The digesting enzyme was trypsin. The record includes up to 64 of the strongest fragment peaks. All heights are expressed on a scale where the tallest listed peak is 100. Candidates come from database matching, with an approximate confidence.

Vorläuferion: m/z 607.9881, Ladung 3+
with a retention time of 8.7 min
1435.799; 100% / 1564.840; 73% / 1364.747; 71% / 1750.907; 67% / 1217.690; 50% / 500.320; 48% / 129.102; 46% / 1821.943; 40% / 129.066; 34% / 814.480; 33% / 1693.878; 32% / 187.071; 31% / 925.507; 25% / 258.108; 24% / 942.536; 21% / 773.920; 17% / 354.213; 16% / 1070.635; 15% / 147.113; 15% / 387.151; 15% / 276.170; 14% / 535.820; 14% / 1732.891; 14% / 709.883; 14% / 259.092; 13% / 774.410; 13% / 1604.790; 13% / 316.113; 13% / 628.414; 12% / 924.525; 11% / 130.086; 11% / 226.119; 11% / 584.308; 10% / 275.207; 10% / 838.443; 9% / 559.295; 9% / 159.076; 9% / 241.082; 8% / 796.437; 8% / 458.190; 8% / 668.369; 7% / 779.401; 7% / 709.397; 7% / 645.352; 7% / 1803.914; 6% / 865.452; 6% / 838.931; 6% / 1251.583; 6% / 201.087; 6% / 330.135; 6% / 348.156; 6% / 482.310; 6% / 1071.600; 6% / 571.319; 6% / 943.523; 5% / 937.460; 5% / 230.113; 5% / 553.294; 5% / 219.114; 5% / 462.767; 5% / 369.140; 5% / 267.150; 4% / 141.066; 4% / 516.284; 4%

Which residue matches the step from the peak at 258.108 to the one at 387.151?
Difference 129.043, in line with glutamate (E) (residue mass 129.043).

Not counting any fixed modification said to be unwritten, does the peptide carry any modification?
Modifications to report: none.

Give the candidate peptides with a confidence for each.
AGEEAFFKQGEKPQKK
Est. probability: 99%

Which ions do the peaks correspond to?
1435.799 is y12, 1564.840 is y13, 1750.907 is y15, 1217.690 is y10, 500.320 is y4, 129.102 is y1-H2O, 1821.943 is precursor, 129.066 is b2, 814.480 is y7, 1693.878 is y14, 187.071 is int(GE), 925.507 is y8-NH3, 258.108 is b3, 942.536 is y8, 773.920 is y13-H2O^2+, 354.213 is int(KPQ), 1070.635 is y9, 147.113 is y1, 387.151 is b4, 276.170 is int(FK), 535.820 is y9^2+, 1732.891 is y15-H2O, 709.883 is y12-NH3^2+, 259.092 is int(EE), 774.410 is y13-NH3^2+, 316.113 is int(GEE), 628.414 is y5, 924.525 is y8-H2O, 130.086 is y1-NH3, 226.119 is int(PQ), 584.308 is y15^3+, 275.207 is y2, 838.443 is y14-H2O^2+, 159.076 is int(GE-CO), 241.082 is int(EE-H2O), 458.190 is b5, 709.397 is y12-H2O^2+, 838.931 is y14-NH3^2+, 201.087 is int(EA), 348.156 is int(EAF), 482.310 is y4-H2O, 230.113 is a3, 219.114 is int(AF), 462.767 is y8-H2O^2+, 369.140 is b4-H2O